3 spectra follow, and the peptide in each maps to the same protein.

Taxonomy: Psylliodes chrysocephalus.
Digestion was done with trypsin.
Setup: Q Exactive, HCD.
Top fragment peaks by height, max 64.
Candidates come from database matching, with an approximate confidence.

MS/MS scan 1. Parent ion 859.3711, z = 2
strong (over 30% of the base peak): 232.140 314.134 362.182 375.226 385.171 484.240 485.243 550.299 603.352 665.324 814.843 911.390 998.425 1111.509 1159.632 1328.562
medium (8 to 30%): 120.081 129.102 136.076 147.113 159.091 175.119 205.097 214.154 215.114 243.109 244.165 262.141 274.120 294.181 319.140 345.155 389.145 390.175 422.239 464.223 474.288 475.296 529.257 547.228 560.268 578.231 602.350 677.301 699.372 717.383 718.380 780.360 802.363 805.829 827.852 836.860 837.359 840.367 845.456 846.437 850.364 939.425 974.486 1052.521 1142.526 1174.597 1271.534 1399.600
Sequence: FGGGAGC(+57.02)LSMDDGAQFK
Match confidence: confident
Peak assignments: 998.425 is y9; 1328.562 is y12; 1111.509 is y10; 362.182 is a5; 550.299 is y5; 911.390 is y8; 665.324 is y6; 120.081 is imm(F); 243.109 is internal GGGA; 780.360 is y7; 294.181 is y2; 147.113 is y1; 1271.534 is y11; 129.102 is y1-H2O; 850.364 is precursor-H2O++; 319.140 is b4; 422.239 is y3; 390.175 is b5; 205.097 is b2; 1399.600 is y13

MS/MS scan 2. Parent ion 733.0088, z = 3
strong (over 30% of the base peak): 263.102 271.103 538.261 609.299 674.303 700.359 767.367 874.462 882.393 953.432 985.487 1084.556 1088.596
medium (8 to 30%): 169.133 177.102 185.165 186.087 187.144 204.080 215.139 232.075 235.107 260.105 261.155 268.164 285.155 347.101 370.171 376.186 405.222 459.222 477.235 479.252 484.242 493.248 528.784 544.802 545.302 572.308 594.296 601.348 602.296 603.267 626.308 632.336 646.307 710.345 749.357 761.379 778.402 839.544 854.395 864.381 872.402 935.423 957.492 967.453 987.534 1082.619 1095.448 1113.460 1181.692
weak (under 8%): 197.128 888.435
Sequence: GFGFGHAPTLVC(+57.02)ADGTAPAVHD
Match confidence: confident
Peak assignments: 538.261 is y5; 271.103 is y2; 985.487 is b10; 1084.556 is b11; 882.393 is y9; 674.303 is b7; 767.367 is y8; 609.299 is y6; 953.432 is y10; 347.101 is internal C(+57.02)AD; 1113.460 is y11; 872.402 is b9; 232.075 is internal C(+57.02)A; 370.171 is y3; 204.080 is internal C(+57.02)A-CO; 177.102 is a2; 749.357 is y8-H2O; 710.345 is y7; 1095.448 is y11-H2O; 493.248 is b10++; 405.222 is internal PAVH; 215.139 is internal TL; 603.267 is b6; 484.242 is b10-H2O++; 864.381 is y9-H2O; 260.105 is internal VC(+57.02); 935.423 is y10-H2O; 854.395 is b9-H2O; 187.144 is internal TL-CO; 268.164 is internal PAV; 646.307 is a7; 957.492 is a10; 197.128 is internal TL-H2O

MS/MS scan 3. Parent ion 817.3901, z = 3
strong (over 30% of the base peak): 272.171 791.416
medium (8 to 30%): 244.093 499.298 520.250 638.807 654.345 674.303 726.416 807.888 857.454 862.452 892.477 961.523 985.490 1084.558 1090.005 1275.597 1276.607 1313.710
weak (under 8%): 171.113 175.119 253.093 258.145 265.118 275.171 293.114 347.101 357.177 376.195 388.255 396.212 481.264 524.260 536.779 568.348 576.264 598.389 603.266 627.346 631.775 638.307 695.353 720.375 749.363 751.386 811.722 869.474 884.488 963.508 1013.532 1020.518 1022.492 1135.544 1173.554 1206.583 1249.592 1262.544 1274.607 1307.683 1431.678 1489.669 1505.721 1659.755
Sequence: GFGFGHAPTLVC(+57.02)ADGTAPAVHDPR
Match confidence: confident
Peak assignments: 272.171 is y2; 791.416 is y7; 520.250 is internal PAVHD; 674.303 is b7; 1084.558 is b11; 1090.005 is b22++; 244.093 is internal ADG; 985.490 is b10; 862.452 is y8; 1135.544 is y11; 1020.518 is y10; 175.119 is y1; 603.266 is b6; 253.093 is internal HD; 811.722 is precursor-NH3+++; 963.508 is y9; 347.101 is internal C(+57.02)AD; 396.212 is y7++; 1206.583 is y12; 749.363 is y22+++; 171.113 is internal AV; 524.260 is y4; 1659.755 is b17

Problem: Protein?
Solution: LIM zinc-binding domain-containing protein (PSYICH_LOCUS7590, A0A9P0CQ77).

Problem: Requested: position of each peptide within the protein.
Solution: FGGGAGCLSMDDGAQFK (74-90), GFGFGHAPTLVCADGTAPAVHD (381-402), GFGFGHAPTLVCADGTAPAVHDPR (381-404).

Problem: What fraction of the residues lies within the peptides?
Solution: Together they cover 41 out of 491 residues (8%).